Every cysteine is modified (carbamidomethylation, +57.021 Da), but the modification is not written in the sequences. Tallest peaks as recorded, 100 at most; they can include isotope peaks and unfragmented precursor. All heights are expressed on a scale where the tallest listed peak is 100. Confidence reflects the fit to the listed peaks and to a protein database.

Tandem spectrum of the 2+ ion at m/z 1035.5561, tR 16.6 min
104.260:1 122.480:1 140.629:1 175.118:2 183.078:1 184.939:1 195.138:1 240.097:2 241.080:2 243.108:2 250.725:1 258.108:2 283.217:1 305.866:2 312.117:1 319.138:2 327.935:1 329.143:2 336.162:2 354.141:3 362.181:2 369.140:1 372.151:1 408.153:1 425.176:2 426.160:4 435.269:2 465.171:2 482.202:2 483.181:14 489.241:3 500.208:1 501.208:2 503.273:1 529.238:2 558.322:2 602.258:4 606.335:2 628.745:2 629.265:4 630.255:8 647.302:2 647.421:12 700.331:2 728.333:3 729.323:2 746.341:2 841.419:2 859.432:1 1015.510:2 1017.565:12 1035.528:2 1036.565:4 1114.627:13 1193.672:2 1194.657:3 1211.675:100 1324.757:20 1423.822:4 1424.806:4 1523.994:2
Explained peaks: 175.118 y(1) +R | 435.269 y(3) +FL | 647.421 y(5) +LV | 1017.565 y(9) | 1114.627 y(10) +P | 1211.675 y(11) +P | 606.335 y(11)(2+) | 1324.757 y(12) +L | 1423.822 y(13) +V | 258.108 b(2) +QE | 329.143 b(3) +A | 500.208 b(6) +GGG | 746.341 b(8) +FV | 859.432 b(9) +L | 1193.672 y(11)-H2O | 1194.657 y(11)-NH3 | 240.097 b(2)-H2O | 241.080 b(2)-NH3 | 312.117 b(3)-NH3 | 369.140 b(4)-NH3 | 425.176 b(5)-H2O | 426.160 b(5)-NH3 | 482.202 b(6)-H2O | 483.181 b(6)-NH3 | 629.265 b(7)-H2O | 630.255 b(7)-NH3 | 728.333 b(8)-H2O | 729.323 b(8)-NH3 | 841.419 b(9)-H2O | 243.108 internal-AGGG | 319.138 internal-GGGF
Putative peptide: QEAGGGFVLPPPGTDLVFLR
Estimated probability: 0.99
Elemental formula: C96H148N24O27; Error: +1.5 ppm; Cleavages seen: 11 of 19; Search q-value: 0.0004; Residues whose order the peaks leave open: Q1-E2, P12-D15, L16-V17, F18-L19

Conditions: Cleaved with trypsin. Measurements were performed with Orbitrap Fusion Lumos as the instrument.